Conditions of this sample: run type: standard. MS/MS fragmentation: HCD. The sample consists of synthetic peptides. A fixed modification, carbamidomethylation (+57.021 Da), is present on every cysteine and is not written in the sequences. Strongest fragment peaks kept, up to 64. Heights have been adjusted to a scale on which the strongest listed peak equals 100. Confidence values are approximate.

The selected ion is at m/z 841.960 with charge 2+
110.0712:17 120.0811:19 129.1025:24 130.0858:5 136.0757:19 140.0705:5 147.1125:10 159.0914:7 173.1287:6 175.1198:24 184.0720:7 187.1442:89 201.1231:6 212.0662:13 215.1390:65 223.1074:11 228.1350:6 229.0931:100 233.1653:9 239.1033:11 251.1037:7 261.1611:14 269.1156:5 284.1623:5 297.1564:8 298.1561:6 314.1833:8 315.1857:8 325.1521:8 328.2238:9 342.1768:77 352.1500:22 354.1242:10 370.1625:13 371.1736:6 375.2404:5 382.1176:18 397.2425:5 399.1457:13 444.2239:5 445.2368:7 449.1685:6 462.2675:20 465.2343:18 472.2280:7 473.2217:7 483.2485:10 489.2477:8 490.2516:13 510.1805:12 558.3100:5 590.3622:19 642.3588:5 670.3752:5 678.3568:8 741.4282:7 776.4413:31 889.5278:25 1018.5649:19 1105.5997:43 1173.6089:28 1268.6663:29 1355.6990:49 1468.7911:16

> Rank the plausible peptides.
1) TLLSYSELWKSSLR (confidence 0.99)

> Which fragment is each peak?
136.0757 (imm. Y); 159.0914 (imm. W); 173.1287 (int(LS-28)); 175.1198 (y1); 187.1442 (a2); 201.1231 (int(LS)); 215.1390 (b2); 223.1074 (int(SY-28)); 251.1037 (int(SY)); 328.2238 (b3); 375.2404 (y3); 397.2425 (b4-18); 445.2368 (y4-17); 462.2675 (y4); 489.2477 (int(WKSS)); 590.3622 (y5); 678.3568 (y11^2+); 776.4413 (y6); 889.5278 (y7); 1018.5649 (y8); 1105.5997 (y9); 1268.6663 (y10); 1355.6990 (y11); 1468.7911 (y12)

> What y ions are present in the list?
y1, y3, y4, y5, y6, y7, y8, y9, y10, y11 and y12.